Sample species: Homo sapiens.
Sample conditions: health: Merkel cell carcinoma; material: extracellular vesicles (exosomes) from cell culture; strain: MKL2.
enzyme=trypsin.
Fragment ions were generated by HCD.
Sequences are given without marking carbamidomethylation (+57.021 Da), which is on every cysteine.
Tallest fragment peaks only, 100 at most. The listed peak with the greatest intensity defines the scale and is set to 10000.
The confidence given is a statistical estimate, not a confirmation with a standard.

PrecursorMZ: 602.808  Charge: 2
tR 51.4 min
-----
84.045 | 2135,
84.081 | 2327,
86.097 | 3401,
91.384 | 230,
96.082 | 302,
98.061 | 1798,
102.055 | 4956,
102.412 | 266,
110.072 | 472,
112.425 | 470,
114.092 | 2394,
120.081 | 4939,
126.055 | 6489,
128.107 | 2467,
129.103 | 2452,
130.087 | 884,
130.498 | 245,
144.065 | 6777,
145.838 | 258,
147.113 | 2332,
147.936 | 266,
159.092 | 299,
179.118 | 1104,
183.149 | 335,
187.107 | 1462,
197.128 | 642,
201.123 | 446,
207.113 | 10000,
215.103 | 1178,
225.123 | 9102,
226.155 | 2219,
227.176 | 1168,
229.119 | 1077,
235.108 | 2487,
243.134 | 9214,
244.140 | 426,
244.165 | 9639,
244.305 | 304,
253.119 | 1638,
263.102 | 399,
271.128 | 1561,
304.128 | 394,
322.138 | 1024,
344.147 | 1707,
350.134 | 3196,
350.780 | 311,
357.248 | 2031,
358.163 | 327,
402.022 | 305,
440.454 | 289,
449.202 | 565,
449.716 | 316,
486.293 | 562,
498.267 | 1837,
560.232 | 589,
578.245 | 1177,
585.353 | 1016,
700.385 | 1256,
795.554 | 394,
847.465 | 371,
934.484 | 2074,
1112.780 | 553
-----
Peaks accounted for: 147.113 y1, 244.165 y2, 357.248 y3, 486.293 y4, 585.353 y5, 700.385 y6, 847.465 y7, 934.484 y8, 271.128 b2, 358.163 b3, 129.103 y1-H2O, 130.087 y1-NH3, 226.155 y2-H2O, 253.119 b2-H2O, 144.065 a1, 243.134 a2, 344.147 internal DVE, 350.134 internal SFD, 449.202 internal VSFD, 84.045 imm(E-H2O), 84.081 imm(K-NH3), 86.097 imm(L/I), 102.055 imm(E), 120.081 imm(F)
Sequence: [Acetyl]-EVSFDVELPK 99%
Mods: acetylation on the N-terminus
Formula: C55H85N11O19
Intensity explained: 56%
Species: Homo sapiens
Order taken from the database: E1-V2